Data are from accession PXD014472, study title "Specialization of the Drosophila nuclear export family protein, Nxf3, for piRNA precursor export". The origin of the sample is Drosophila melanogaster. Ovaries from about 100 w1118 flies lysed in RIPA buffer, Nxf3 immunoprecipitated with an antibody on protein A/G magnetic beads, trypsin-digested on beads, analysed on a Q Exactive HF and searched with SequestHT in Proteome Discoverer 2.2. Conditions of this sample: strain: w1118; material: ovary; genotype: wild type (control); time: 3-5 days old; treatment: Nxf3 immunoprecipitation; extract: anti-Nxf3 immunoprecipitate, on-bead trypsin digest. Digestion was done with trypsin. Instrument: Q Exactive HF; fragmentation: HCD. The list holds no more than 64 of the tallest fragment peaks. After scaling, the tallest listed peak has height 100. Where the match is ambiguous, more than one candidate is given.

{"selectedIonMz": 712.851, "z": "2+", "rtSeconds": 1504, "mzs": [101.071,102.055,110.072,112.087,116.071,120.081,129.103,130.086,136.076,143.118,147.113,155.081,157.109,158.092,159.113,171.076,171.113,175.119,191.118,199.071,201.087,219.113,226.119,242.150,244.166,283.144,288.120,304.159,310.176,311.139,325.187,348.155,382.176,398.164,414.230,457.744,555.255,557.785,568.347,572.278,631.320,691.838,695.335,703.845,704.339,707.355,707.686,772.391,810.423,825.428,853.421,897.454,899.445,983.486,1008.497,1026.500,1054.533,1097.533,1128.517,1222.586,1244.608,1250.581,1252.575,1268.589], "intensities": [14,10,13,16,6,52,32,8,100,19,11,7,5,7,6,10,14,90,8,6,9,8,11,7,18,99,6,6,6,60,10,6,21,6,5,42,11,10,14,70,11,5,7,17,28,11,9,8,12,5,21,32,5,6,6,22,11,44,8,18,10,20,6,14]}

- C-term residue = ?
  Arginine [R].

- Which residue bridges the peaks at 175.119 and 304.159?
  The residue matching the gap of 129.040 is glutamate (E), residue mass 129.043.

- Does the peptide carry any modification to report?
  No, there is none to report.

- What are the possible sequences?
  YFAESVRPGNER (0.99)

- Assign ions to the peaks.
  136.08 is immonium Y | 283.14 is a(2) | 175.12 is y(1) | 572.28 is y(5) | 311.14 is b(2) | 120.08 is immonium F | 1097.53 is y(10)-NH3 | 457.74 is y(8)++ | 897.45 is y(8)-NH3 | 704.34 is p-NH3++ | 1026.50 is y(9)-NH3 | 853.42 is b(7) | 382.18 is b(3) | 1250.58 is b(11) | 1222.59 is a(11) | 703.85 is p-H2O++ | 112.09 is immonium R-NH3 | 810.42 is y(7)-NH3 | 631.32 is y(11)++ | 555.26 is y(5)-NH3 | 102.06 is immonium E | 1244.61 is y(11)-NH3 | 557.79 is y(10)++ | 201.09 is int(AE) | 219.11 is int(FA) | 191.12 is int(FA-CO) | 158.09 is y(1)-NH3 | 155.08 is int(PG) | 348.16 is int(FAE) | 304.16 is y(2) | 288.12 is int(AES) | 398.16 is int(PGNE) | 157.11 is y(1)-H2O | 414.23 is y(7)++ | 825.43 is a(7)

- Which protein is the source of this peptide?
  Vitellogenin-1 (Yp1, P02843), residues 352 to 363 (shared; other genes: 2).

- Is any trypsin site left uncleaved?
  Zero.

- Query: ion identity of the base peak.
  The ion observed at m/z 136.076 is immonium Y. It represents the immonium ion of tyrosine.